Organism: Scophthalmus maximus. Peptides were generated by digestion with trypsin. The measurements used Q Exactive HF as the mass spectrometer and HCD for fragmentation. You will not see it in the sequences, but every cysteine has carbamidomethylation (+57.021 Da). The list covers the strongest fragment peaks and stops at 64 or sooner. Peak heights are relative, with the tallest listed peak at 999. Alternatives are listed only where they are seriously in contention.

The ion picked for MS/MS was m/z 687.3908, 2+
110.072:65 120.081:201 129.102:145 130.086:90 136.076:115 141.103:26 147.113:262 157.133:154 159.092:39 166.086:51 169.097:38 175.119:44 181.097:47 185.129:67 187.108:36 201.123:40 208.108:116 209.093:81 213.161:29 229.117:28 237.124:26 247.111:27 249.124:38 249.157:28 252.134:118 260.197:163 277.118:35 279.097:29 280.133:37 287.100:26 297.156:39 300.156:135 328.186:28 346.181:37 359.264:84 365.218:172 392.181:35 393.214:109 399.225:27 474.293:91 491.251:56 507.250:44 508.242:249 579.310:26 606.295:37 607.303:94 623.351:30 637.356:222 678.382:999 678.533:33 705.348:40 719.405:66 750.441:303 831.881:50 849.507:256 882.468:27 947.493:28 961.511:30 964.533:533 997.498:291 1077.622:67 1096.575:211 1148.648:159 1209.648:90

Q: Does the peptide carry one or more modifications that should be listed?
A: No.

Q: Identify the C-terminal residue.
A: Residue: lysine (K).

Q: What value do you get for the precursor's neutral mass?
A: 1372.767 Da, found by subtracting 1.00728 from the m/z and multiplying the difference by 2.

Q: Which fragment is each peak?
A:
y1 147.113
y2 260.197
y3 359.264
y4 474.293
y5 637.356
y6 750.441
y7 849.507
y8 964.533
y9 1077.622
y10 1148.648
y11^2 623.351
b3 297.156
y1-H2O 129.102
y1-NH3 130.086
b2-H2O 208.108
b2-NH3 209.093
b3-NH3 280.133
b4-NH3 393.214
b5-H2O 507.250
b5-NH3 508.242
b6-NH3 607.303
b7-H2O 719.405
b8-H2O 882.468
b9-H2O 997.498
b10-H2O 1096.575
b11-H2O 1209.648
prec-H2O^2 678.382
internal-PA-CO 141.103
internal-AL-CO 157.133
internal-PA 169.097
internal-AL 185.129
internal-LD-CO 201.123
internal-VL 213.161
internal-LD 229.117
internal-YD 279.097
internal-ALD 300.156
internal-LDV 328.186
internal-LYD 392.181
internal-ALDV 399.225
internal-DVLY 491.251
imm. Y 136.076

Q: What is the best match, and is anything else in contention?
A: QPALDVLYDVIK
Estimated confidence: 0.99